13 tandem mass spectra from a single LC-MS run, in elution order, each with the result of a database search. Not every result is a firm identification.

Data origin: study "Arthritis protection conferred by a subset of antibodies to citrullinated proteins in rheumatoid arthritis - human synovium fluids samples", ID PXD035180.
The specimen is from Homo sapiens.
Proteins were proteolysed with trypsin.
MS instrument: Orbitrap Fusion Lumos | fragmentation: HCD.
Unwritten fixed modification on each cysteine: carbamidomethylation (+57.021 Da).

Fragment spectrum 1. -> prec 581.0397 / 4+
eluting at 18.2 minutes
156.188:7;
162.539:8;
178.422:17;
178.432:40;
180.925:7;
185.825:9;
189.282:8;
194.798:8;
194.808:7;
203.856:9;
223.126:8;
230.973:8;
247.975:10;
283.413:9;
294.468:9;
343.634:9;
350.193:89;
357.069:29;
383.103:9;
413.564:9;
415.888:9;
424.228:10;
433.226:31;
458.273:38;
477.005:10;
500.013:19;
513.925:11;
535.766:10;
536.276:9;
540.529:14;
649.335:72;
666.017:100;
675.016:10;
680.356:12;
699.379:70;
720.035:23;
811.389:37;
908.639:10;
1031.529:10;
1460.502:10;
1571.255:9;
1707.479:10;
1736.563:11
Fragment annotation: no ion series assigned
Ranking: unknown

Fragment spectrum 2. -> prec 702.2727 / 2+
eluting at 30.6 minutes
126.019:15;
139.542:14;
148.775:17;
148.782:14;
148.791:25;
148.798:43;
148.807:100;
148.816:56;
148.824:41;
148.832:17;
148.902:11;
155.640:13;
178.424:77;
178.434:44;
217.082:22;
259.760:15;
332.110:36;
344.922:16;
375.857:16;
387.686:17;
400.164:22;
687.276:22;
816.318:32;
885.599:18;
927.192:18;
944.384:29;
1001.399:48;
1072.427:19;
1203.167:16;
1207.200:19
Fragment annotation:
217.082,b2
332.110,b3
400.164,y3
687.276,y6
816.318,y7
944.384,y9
1001.399,y10
1072.427,y11
Ranking:
* SEDAGGAEGETPHM[Oxidation] - likely, 80%
* SEDAGGAEGETPH[Oxidation]M - long shot, 10%
* SEDAGGAEGETP[Oxidation]HM - long shot, 5%

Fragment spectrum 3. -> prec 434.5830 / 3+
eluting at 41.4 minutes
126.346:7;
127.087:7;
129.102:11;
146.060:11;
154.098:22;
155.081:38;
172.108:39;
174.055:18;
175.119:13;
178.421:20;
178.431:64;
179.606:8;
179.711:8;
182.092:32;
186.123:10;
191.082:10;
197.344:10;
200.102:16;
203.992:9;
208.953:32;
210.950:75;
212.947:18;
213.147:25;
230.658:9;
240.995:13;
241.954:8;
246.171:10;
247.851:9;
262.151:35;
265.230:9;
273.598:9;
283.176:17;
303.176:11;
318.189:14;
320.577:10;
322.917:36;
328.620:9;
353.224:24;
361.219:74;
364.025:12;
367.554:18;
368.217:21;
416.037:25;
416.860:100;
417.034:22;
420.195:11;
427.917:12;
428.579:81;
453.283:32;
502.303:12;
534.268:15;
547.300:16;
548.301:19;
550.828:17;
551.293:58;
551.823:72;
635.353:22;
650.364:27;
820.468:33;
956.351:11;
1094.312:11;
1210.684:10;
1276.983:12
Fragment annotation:
172.108,a2
175.119,y1
182.092,b2-H2O
200.102,b2
262.151,y2
283.176,PGK internal
361.219,y3
368.217,y10+++
428.579,precursor-H2O+++
453.283,PGKGL internal
502.303,LVW[Trp->Kynurenin]V internal
534.268,y4-NH3
551.293,y4
551.823,y10++
635.353,b7-NH3
650.364,y5
820.468,y7
Ranking:
* QAPGKGLVW[Trp->Kynurenin]VSR - very likely, 90%

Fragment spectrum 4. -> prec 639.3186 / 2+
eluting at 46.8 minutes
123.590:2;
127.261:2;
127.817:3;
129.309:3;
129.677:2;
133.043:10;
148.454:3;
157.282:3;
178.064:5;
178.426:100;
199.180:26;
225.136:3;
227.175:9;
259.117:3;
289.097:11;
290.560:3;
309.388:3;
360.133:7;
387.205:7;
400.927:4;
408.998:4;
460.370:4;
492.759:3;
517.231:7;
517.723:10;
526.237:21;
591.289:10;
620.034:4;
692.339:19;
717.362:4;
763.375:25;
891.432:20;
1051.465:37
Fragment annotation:
133.043,Imm-C(cam)
199.180,a2
227.175,b2
289.097,CQ internal
360.133,CQA internal
387.205,b3
517.723,y9-NH3++
526.237,y9++
591.289,y5
692.339,y6
763.375,y7
891.432,b8
1051.465,y9
Ranking:
* LICQATGFS[Formyl]PR - likely, 80%

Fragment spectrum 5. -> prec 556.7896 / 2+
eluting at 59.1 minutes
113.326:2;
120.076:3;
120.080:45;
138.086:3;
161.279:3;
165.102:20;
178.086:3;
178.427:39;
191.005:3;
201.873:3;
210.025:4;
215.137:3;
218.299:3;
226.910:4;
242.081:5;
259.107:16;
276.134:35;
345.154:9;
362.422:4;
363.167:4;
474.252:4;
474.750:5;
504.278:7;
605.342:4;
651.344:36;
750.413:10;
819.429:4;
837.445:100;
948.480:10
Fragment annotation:
120.080,Imm-F
259.107,b2-NH3
276.134,b2
345.154,b3-H2O
363.167,b3
474.252,y8-H2O++
474.750,y8-H2O++ 13C
504.278,y4
651.344,y5
750.413,y6
819.429,y7-H2O
837.445,y7
948.480,y8-NH3
Ranking:
* FQSVFT[Formyl]VTR - toss-up, 45%
* FQSVFTVT[Formyl]R - toss-up, 45%

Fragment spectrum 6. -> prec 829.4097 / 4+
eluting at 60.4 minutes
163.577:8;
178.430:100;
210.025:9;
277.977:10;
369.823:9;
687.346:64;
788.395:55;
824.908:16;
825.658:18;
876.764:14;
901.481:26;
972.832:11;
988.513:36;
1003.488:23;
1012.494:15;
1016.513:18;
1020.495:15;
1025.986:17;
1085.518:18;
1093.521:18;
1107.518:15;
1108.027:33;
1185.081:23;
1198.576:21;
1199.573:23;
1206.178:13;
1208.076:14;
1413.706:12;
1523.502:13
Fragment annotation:
687.346,y5
788.395,y6
824.908,precursor-H2O++++
876.764,b25+++
901.481,y7
988.513,y8
1025.986,b20++
1107.518,b21++
1108.027,y19++
Ranking:
* AGVETTTPSKQS[Formyl]NNKYAASSYLSLTPEQWK - long shot, 10%
* AGVETTTPSKQSNNKYAAS[Formyl]SYLSLTPEQWK - long shot, 10%
* AGVETTTPSKQSNNKYAASS[Formyl]YLSLTPEQWK - long shot, 10%

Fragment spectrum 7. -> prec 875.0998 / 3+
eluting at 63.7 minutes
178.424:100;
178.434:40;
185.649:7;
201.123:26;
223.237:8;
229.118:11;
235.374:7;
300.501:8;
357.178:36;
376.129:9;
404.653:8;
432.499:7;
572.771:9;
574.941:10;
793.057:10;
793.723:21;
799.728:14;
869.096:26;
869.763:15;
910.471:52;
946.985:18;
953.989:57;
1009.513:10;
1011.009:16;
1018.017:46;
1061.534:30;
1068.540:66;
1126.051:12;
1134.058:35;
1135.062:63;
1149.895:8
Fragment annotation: no ion series assigned
Ranking: unassigned

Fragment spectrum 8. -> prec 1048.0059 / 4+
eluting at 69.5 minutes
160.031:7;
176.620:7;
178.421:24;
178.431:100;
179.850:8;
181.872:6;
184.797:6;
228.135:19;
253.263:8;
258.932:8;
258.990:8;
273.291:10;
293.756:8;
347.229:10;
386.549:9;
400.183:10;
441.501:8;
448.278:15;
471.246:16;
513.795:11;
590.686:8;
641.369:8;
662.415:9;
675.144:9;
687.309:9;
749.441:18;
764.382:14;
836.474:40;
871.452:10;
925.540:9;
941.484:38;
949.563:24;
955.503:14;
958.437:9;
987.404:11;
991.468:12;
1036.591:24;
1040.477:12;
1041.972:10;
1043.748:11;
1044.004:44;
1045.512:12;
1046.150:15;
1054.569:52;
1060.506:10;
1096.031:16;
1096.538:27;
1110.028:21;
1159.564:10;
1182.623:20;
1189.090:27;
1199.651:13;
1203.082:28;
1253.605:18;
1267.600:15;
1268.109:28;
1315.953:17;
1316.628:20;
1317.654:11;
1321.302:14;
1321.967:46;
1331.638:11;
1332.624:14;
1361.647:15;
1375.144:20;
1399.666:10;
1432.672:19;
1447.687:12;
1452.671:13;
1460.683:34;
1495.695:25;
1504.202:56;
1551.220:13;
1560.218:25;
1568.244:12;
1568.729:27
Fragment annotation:
228.135,b2
347.229,y3
400.183,VDNA internal
448.278,y4
471.246,b8++
662.415,y6
749.441,y7
764.382,b14++
836.474,y8
941.484,b8
949.563,y9
1036.591,y10
1043.748,precursor-NH3++++
1044.004,precursor-NH3++++ 13C
1045.512,y19++
1054.569,b9
1110.028,y20++
1159.564,y21++
1182.623,b10
1199.651,y11
1203.082,y22++
1267.600,y23++
1268.109,y23++ 13C
1321.302,y36+++
1331.638,y24++
1375.144,y25++
1460.683,y27++
1495.695,b27++
1504.202,y28++
1568.244,y29++
Ranking:
* VQWKVDNALQSGNSQESVT[Formyl]EQDSKDSTYSLSSTLTLSK - toss-up, 45%
* VQWKVDNALQSGNSQES[Formyl]VTEQDSKDSTYSLSSTLTLSK - long shot, 15%
* VQWKVDNALQSGNSQESVTEQDSKDS[Formyl]TYSLSSTLTLSK - long shot, 10%
* VQWKVDNALQSGNSQESVTEQDS[Formyl]KDSTYSLSSTLTLSK - long shot, 10%

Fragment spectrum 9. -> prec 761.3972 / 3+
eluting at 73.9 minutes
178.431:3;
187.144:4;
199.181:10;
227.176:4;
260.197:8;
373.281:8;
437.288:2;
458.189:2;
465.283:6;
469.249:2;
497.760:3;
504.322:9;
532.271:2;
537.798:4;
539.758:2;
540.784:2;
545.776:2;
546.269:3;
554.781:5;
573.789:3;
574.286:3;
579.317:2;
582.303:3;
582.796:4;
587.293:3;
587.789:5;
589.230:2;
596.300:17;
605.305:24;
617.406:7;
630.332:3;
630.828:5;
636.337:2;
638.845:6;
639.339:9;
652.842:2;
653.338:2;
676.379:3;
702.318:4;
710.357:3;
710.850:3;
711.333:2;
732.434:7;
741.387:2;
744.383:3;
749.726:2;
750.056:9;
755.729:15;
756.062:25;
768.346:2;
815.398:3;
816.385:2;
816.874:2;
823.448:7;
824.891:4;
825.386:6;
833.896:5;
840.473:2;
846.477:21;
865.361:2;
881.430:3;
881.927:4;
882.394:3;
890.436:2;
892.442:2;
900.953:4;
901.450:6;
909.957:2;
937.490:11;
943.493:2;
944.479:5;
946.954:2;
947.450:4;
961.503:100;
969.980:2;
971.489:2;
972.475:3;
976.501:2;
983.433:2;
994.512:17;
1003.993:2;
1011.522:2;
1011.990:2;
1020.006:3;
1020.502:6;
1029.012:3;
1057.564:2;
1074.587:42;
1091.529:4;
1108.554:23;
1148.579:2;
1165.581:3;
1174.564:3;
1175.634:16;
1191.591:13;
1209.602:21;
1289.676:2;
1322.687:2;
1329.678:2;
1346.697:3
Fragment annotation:
497.760,y8++
636.337,b11-NH3++
755.729,precursor-NH3+++
756.062,precursor-NH3+++ 13C
768.346,y6
881.430,y7
976.501,y8-H2O
994.512,y8
Ranking:
* VHIVIDKQSHMLLIEDM[Dioxidation]TK - long shot, 25%

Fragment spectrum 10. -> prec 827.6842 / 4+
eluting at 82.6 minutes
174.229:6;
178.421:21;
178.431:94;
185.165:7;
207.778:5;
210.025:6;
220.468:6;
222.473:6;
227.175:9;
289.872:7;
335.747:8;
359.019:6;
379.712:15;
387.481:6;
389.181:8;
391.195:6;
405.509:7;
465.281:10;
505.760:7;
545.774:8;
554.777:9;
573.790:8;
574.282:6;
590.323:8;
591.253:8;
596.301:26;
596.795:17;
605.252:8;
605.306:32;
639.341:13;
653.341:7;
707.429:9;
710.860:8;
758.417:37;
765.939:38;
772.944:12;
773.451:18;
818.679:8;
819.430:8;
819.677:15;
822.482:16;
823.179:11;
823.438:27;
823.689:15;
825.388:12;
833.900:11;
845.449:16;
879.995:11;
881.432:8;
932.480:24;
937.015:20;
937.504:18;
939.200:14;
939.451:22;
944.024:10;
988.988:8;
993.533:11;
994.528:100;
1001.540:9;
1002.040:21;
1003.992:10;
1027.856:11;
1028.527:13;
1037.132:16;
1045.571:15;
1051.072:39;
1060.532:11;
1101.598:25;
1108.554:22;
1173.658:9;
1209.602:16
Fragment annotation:
227.175,b2
379.712,y7++
465.281,b4
545.774,b10-H2O++
554.777,b10++
590.323,y5
596.301,b11-H2O++
596.795,b11-NH3++
605.306,b11++
653.341,b12-NH3++
758.417,y7
823.179,precursor-H2O++++
823.438,b7
845.449,y8
881.432,b16++
932.480,y9
937.504,b8
993.533,y18++
1027.856,y28+++
1028.527,y10-NH3
1045.571,y10
1108.554,b10
1173.658,y11
1209.602,b11
Ranking:
* IITHPNFNGNTLD[Dehydrated]NDIM[Oxidation]LIKLSSPATLNSR - toss-up, 40%
* IITHPNFNGNTLDND[Dehydrated]IM[Oxidation]LIKLSSPATLNSR - toss-up, 40%

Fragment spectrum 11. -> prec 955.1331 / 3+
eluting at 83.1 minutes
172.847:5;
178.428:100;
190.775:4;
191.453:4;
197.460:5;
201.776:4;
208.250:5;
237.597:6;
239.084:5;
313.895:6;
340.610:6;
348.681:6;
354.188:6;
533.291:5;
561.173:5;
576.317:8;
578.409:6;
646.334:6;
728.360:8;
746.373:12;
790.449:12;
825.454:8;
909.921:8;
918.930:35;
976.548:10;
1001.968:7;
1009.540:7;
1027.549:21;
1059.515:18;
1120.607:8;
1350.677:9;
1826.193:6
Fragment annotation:
576.317,y5
728.360,b7-H2O
746.373,b7
790.449,y7
909.921,y18-H2O++
918.930,y18++
976.548,y9
1009.540,b10-H2O
1027.549,b10
1059.515,y21++
1120.607,y11
Ranking:
* TTPPSVYPLAPGCGDT[Formyl]TGSSVTLGCLVK - long shot, 20%
* TTPPSVYPLAPGCGDTT[Formyl]GSSVTLGCLVK - long shot, 20%

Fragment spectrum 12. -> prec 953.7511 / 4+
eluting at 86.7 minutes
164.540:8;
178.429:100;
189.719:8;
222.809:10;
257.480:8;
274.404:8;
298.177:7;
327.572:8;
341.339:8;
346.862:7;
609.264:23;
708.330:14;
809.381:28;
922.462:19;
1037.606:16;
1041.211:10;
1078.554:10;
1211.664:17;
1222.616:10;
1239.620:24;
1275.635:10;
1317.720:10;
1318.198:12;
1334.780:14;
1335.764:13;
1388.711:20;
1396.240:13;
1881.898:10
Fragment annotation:
298.177,VTP internal
609.264,y4
708.330,y5
809.381,y6
922.462,y7
1037.606,b10
1078.554,y9
1239.620,y22++
1334.780,b13
1396.240,b27++
Ranking:
* DAPIVNKVVTPLSPPTNLHLEANPDTGVLTVSW[Dioxidation]ER - long shot, 35%

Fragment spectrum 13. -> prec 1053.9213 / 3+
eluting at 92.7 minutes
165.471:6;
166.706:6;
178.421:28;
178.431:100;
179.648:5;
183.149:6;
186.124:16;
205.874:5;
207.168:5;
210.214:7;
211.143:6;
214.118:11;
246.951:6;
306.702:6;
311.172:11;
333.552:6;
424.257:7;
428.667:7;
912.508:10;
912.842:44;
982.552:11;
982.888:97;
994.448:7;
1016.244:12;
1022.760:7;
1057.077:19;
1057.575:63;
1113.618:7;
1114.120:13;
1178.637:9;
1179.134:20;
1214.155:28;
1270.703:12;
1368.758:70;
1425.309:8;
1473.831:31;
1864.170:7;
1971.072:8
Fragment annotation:
186.124,a2
214.118,b2
311.172,b3
424.257,b4
982.888,y27+++
1057.575,y19++
1114.120,y20++
1178.637,y21++
1179.134,y21++ 13C
1214.155,y22++
1270.703,y23++
1368.758,y25++
1425.309,y26++
1473.831,y27++
Ranking:
* NVPLPVIAELPPKVSVFVPPRDGFFGN[Deamidated]PR - long shot, 25%